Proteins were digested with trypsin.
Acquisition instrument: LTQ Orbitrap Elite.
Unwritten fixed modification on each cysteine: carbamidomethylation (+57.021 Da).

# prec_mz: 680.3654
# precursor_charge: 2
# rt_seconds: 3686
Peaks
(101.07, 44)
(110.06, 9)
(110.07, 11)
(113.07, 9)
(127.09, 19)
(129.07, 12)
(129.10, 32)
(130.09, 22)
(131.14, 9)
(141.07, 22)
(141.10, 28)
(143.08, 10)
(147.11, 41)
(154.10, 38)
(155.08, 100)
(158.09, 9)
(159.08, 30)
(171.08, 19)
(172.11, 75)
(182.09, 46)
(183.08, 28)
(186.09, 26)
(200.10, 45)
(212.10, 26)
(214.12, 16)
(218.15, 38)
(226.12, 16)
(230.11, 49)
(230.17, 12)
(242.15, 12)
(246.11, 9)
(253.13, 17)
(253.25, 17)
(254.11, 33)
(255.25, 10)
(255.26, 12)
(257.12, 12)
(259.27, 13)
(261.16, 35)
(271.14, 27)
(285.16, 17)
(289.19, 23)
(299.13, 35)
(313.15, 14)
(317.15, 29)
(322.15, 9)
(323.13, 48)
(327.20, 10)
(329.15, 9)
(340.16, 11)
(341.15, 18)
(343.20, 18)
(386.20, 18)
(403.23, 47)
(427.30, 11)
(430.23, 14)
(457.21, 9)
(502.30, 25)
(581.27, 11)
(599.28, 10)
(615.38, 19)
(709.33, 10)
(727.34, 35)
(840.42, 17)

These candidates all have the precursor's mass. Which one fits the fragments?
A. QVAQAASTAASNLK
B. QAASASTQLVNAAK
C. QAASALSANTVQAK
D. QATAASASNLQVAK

B fits best. b and y ions matched to peaks: 1 for A, 8 for B, 4 for C and 3 for D.

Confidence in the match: 0.99
Peaks accounted for:
101.07	a1
129.10	y1-H2O
130.09	y1-NH3
141.07	int(AS-H2O)
143.08	int(AA)
147.11	y1
158.09	int(NA-CO)
159.08	int(AS)
172.11	a2
182.09	b2-H2O
183.08	b2-NH3
186.09	int(NA)
200.10	b2
212.10	int(TQ-H2O)
214.12	int(VN)
218.15	y2
230.11	int(TQ)
242.15	int(QL)
246.11	int(SAS)
253.13	b3-H2O
254.11	b3-NH3
257.12	int(NAA)
271.14	b3
285.16	int(VNA)
289.19	y3
299.13	int(STQ-H2O)
317.15	int(STQ)
327.20	int(LVN)
340.16	b4-H2O
341.15	b4-NH3
343.20	int(TQL)
386.20	y4-NH3
403.23	y4
430.23	int(STQL)
502.30	y5
599.28	b7-H2O
615.38	y6
727.34	b8-H2O
840.42	b9-H2O